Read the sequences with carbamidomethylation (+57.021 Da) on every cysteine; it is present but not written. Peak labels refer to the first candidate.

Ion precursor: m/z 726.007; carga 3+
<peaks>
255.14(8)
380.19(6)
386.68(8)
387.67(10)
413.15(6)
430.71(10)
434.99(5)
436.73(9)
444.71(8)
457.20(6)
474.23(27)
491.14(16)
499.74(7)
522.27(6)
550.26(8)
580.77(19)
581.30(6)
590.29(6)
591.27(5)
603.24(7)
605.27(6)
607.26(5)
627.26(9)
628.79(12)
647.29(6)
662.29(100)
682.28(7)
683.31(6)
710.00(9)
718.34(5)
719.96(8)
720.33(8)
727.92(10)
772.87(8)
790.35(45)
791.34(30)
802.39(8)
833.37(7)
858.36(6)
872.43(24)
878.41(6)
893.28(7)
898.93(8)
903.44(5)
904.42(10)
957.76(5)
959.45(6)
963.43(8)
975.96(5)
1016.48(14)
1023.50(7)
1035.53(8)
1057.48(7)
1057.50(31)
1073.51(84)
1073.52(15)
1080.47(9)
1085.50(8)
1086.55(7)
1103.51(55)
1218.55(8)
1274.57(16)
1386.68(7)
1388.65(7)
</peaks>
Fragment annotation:
474.23 y4
605.27 y5
662.29 y6
790.35 y7
903.44 y8
1073.51 y10
580.77 y11 2+
898.93 y19 2+
975.96 y21 2+
380.19 b5
550.26 b7
872.43 b11
959.45 b12
1016.48 b13
1103.51 b14
1386.68 b17
457.20 y4-NH3
386.68 y7-H2O 2+
833.37 y18-H2O 2+
1085.50 b14-H2O
522.27 a7
720.33 parent-NH3 3+
Best match: GPAGPP(+15.99)GPPGASGSP(+15.99)GLQGMP(+15.99)GER
Match probability: 0.60
Not ruled out: GPAGPPGPP(+15.99)GASGSP(+15.99)GLQGMP(+15.99)GER, 0.10
Positional isomers that this scan does not fully resolve.

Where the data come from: Derived from Mus musculus. Experimental condition: material: sperm from caudal epididymis; time: 8 weeks old; multiplexed genotypes: Tmem232 knockout and wild type. Proteins were proteolysed with trypsin. What were the spectra measured on? timsTOF Pro. Processing: isotope clusters collapsed and converted to charge 1; other peaks left as measured.